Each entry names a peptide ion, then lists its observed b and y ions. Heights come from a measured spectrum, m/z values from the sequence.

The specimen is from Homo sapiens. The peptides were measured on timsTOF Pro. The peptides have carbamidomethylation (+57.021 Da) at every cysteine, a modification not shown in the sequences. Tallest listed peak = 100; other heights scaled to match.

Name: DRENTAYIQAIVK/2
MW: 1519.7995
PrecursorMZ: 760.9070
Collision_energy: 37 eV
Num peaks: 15
246.18 100 y2
359.27 91 y3
430.30 47 y4
558.36 48 y5
616.27 26 b5
671.45 54 y6
687.31 49 b6
834.51 42 y7
850.37 48 b7
905.55 11 y8
963.45 26 b8
1091.51 66 b9
1162.55 49 b10
1249.68 11 y11
1275.63 53 b11

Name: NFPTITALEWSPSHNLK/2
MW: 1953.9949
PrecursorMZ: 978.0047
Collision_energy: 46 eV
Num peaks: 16
262.12 33 b2
359.17 37 b3
374.24 46 y3
460.22 7 b4
511.30 35 y4
573.30 33 b5
598.33 20 y5
695.38 100 y6
745.39 18 b7
782.42 16 y7
968.49 22 y8
987.51 22 b9
1097.54 14 y9
1210.62 19 y10
1281.66 20 y11
1382.71 46 y12

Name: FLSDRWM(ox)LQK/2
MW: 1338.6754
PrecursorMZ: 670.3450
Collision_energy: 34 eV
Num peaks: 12
275.17 100 y2
388.26 47 y3
463.22 57 b4
535.29 20 y4
619.32 38 b5
805.40 92 b6
877.47 9 y6
952.43 52 b7
992.50 27 y7
1065.52 40 b8
1079.53 20 y8
1193.58 64 b9

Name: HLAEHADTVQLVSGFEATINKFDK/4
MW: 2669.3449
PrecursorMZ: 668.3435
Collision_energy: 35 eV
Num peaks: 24
262.14 29 y2
330.17 29 b6^2+
387.68 55 b7^2+
409.21 34 y3
438.20 57 b8^2+
451.23 40 b4
487.74 51 b9^2+
537.30 14 y4
551.77 32 b10^2+
588.29 46 b5
608.31 100 b11^2+
651.35 13 y5
657.84 24 b12^2+
678.84 34 y12^2+
764.43 14 y6
774.35 23 b7
865.48 30 y7
875.40 26 b8
936.51 14 y8
974.47 24 b9
1102.53 5 b10
1212.63 7 y10
1356.68 23 y12
1458.73 23 b14

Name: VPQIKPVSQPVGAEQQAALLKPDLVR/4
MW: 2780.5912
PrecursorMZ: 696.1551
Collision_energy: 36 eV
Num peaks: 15
387.27 80 y3
477.31 47 y8^2+
566.37 55 b5
599.35 96 y5
663.42 56 b6
676.41 91 y12^2+
727.45 100 y6
804.96 47 y15^2+
840.53 26 y7
854.49 89 y16^2+
903.02 16 y17^2+
953.61 89 y8
1010.56 40 y19^2+
1095.69 12 y10
1108.62 81 y21^2+

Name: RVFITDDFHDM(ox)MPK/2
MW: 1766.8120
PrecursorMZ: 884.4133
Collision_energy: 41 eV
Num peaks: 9
244.17 64 y2
375.21 72 y3
522.24 13 y4
637.27 42 y5
732.40 82 b6
847.43 100 b7
994.50 74 b8
1131.56 32 b9
1246.59 82 b10

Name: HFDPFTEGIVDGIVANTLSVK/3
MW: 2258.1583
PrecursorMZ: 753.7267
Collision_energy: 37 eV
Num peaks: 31
246.18 28 y2
285.13 22 b2
333.21 23 y3
373.17 53 b6^2+
400.16 12 b3
437.69 28 b7^2+
446.30 50 y4
466.20 57 b8^2+
497.21 32 b4
547.34 41 y5
572.28 31 b10^2+
629.79 32 b11^2+
644.28 100 b5
658.30 24 b12^2+
661.39 30 y6
714.84 29 b13^2+
732.43 83 y7
745.33 33 b6
764.38 21 b14^2+
831.49 62 y8
874.37 33 b7
931.39 68 b8
944.58 48 y9
1001.60 18 y10
1044.48 43 b9
1116.63 27 y11
1143.55 13 b10
1215.69 23 y12
1258.57 6 b11
1315.60 35 b12
1527.75 15 b14

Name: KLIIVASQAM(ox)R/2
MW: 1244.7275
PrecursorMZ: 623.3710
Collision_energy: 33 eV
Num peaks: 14
242.19 38 b2
355.27 43 b3
393.19 38 y3
468.35 49 b4
521.25 47 y4
567.42 9 b5
608.28 29 y5
638.46 29 b6
679.32 100 y6
778.39 70 y7
891.47 49 y8
924.59 29 b9
1004.56 16 y9
1117.64 25 y10

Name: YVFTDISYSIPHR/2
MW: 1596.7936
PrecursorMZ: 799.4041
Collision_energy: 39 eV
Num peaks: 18
263.14 37 b2
312.18 18 y2
409.23 100 y3
410.21 46 b3
511.26 29 b4
522.31 16 y4
609.35 48 y5
626.28 20 b5
739.37 21 b6
772.41 28 y6
826.40 21 b7
859.44 83 y7
972.53 13 y8
989.46 4 b8
1087.55 39 y9
1188.60 25 y10
1189.58 8 b10
1335.67 14 y11

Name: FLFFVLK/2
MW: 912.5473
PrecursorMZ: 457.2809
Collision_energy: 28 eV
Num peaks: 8
260.20 44 y2
261.16 43 b2
359.27 100 y3
408.23 55 b3
506.33 51 y4
555.30 25 b4
653.40 52 y5
766.49 52 y6

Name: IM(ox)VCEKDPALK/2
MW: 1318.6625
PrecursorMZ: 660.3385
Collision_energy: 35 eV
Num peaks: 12
260.20 42 y2
261.13 37 b2
428.29 63 y4
543.31 23 y5
671.41 26 y6
800.45 28 y7
892.39 49 b7
960.48 47 y8
1059.55 100 y9
1060.48 23 b9
1173.56 23 b10
1206.59 24 y10

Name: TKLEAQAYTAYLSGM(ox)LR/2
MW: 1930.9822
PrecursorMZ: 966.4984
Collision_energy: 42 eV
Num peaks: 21
230.15 40 b2
288.20 51 y2
343.23 49 b3
472.28 100 b4
492.26 7 y4
543.31 46 b5
579.29 41 y5
671.37 97 b6
692.38 25 y6
742.41 35 b7
855.44 42 y7
905.47 46 b8
926.48 69 y8
1006.52 25 b9
1027.52 35 y9
1077.56 48 b10
1190.59 31 y10
1240.62 36 b11
1261.62 33 y11
1389.68 31 y12
1460.72 14 y13

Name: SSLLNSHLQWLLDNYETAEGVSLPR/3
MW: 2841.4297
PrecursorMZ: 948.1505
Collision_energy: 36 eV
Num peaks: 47
272.17 29 y2
288.16 25 b3
385.26 34 y3
401.24 14 b4
465.26 34 y9^2+
472.29 85 y4
490.76 24 b9^2+
515.28 27 b5
529.78 75 y10^2+
571.36 20 y5
583.80 18 b10^2+
602.31 13 b6
611.31 32 y11^2+
628.38 79 y6
640.34 27 b11^2+
668.33 27 y12^2+
696.89 27 b12^2+
739.37 20 b7
754.40 27 b13^2+
757.42 39 y7
811.42 38 b14^2+
828.46 11 y8
838.93 21 y15^2+
852.46 11 b8
892.95 100 b15^2+
929.51 36 y9
931.97 14 y16^2+
957.47 19 b16^2+
980.52 41 b9
1008.00 28 b17^2+
1043.52 28 b18^2+
1058.55 38 y10
1108.04 28 b19^2+
1121.07 42 y19^2+
1136.55 20 b20^2+
1164.58 23 y20^2+
1166.60 10 b10
1186.08 5 b21^2+
1221.61 12 y21^2+
1221.61 18 y11
1229.60 17 b22^2+
1278.15 15 y22^2+
1279.68 24 b11
1335.65 17 y12
1392.76 12 b12
1450.68 4 y13
1563.76 10 y14